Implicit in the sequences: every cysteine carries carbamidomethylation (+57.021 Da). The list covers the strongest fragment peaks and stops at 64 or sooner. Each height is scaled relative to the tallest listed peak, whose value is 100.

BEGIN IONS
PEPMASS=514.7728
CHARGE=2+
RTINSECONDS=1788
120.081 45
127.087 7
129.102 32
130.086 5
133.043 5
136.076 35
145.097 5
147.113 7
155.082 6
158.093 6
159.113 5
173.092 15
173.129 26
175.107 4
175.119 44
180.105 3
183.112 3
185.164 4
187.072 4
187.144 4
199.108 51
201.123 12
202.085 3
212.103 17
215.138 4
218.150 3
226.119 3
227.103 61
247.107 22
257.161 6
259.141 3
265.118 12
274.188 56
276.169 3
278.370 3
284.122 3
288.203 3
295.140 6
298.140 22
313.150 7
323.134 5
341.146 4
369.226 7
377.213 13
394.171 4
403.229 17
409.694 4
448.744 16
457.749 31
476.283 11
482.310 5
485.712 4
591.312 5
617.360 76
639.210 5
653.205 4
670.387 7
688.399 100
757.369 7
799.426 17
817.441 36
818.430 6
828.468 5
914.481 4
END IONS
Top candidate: GGPEATLEVR (99%)
PTMs: none
Intensity explained: 65%
Cleavages seen: 7 of 9
Protein's organism: Homo sapiens
Observed mass: 1027.531 Da
Order taken from the database: T6-L7
Matched peaks:
688.399,y6+
617.360,y5+
227.103,PE internal
274.188,y2+
199.108,PE-CO internal
175.119,y1+
817.441,y7+
457.749,y8++
298.140,PEA internal
212.103,b3+
799.426,y7-H2O+
403.229,y3+
448.744,y8-H2O++
173.092,AT internal
127.087,GP-CO internal
313.150,a4+
670.387,y6-H2O+
158.093,y1-NH3+
257.161,y2-NH3+
155.082,GP internal
323.134,b4-H2O+
145.097,AT-CO internal
341.146,b4+
394.171,b5-H2O+
187.144,TL-CO internal
215.138,TL internal
284.122,GPE internal

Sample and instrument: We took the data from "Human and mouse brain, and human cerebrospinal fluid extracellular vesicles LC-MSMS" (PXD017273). Species listed for the study: Homo sapiens and Mus musculus. Sample details: material: cerebrospinal fluid extracellular vesicles; extract: phosphatidylserine affinity capture (MagCapture), in-gel digestion. Protein cleavage by trypsin. Instrument = Q Exactive HF; fragmentation = HCD.